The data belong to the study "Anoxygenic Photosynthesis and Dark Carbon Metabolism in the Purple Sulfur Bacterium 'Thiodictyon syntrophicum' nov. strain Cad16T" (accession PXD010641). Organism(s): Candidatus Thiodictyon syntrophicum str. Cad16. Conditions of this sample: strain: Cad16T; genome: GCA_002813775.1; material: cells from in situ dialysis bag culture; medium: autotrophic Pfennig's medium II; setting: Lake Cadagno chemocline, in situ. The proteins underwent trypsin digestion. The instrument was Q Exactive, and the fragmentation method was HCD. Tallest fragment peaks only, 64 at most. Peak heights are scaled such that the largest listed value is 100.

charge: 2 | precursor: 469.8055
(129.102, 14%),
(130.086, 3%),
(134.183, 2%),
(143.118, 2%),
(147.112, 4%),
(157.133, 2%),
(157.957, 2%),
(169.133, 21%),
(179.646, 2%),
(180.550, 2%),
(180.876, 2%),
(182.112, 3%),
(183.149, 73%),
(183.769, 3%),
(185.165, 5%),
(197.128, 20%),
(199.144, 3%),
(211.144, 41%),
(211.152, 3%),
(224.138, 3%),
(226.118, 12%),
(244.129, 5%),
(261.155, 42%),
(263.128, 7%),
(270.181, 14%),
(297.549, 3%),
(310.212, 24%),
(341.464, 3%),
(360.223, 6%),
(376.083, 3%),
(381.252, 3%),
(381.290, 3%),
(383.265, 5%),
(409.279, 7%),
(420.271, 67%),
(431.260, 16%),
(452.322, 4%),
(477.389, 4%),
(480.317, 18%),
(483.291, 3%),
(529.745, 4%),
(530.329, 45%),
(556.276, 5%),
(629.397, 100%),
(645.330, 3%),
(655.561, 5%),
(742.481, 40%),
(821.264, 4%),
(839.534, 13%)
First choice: VPIVVAVNK
Certainty: 99%
Chemical formula: C44H79N11O11
Precursor error: +0.4 ppm
Cleavages seen: 8 of 8
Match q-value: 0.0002
Measured neutral mass: 937.596 Da
Residues the ladder does not order: none
Matched peaks: 629.397 is y6 | 183.149 is internal PI-CO | 420.271 is y8 2+ | 530.329 is y5 | 261.155 is y2 | 211.144 is internal PI | 742.481 is y7 | 310.212 is b3 | 169.133 is a2 | 197.128 is b2 | 480.317 is internal PIVVA | 431.260 is y4 | 129.102 is y1-H2O | 270.181 is internal VVA | 839.534 is y8 | 409.279 is b4 | 360.223 is y3 | 383.265 is internal IVVA | 244.129 is y2-NH3 | 147.112 is y1 | 199.144 is internal VV | 130.086 is y1-NH3